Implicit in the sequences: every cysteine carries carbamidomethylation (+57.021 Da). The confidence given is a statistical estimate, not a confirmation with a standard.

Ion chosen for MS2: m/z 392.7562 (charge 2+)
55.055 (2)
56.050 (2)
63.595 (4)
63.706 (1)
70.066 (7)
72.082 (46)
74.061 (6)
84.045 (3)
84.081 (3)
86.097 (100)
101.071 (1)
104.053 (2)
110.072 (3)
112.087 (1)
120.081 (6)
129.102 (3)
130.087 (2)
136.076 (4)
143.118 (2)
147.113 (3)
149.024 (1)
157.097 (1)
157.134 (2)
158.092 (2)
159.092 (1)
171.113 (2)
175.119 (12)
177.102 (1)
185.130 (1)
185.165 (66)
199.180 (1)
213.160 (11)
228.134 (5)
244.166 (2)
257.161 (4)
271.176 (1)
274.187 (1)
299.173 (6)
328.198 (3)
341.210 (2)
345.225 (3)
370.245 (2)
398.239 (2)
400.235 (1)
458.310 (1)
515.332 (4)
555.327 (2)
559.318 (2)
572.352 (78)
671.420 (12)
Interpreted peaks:
| m/z | ion |
|---|---|
| 175.119 | y1 |
| 274.187 | y2 |
| 345.225 | y3 |
| 458.310 | y4 |
| 515.332 | y5 |
| 572.352 | y6 |
| 671.420 | y7 |
| 213.160 | b2 |
| 158.092 | y1-NH3 |
| 257.161 | y2-NH3 |
| 328.198 | y3-NH3 |
| 555.327 | y6-NH3 |
| 185.165 | a2 |
| 129.102 | VG-CO internal |
| 143.118 | GL-CO internal |
| 157.097 | VG internal |
| 157.134 | LA-CO internal |
| 171.113 | GL internal |
| 185.130 | LA internal |
| 228.134 | GGL internal |
| 299.173 | GGLA internal |
| 72.082 | immonium V |
| 86.097 | immonium L/I |
| 112.087 | immonium R-NH3 |
Peptide candidates:
  LVGGLAVR | 0.99
Theoretical neutral mass: 783.4967 Da; Explained intensity: 85%; Bond coverage: 7 of 7; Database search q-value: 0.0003; Neutral mass: 783.498 Da; Residues whose order the peaks leave open: none

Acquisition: Proteins were cut into peptides with trypsin. The experiment used HCD for fragmentation.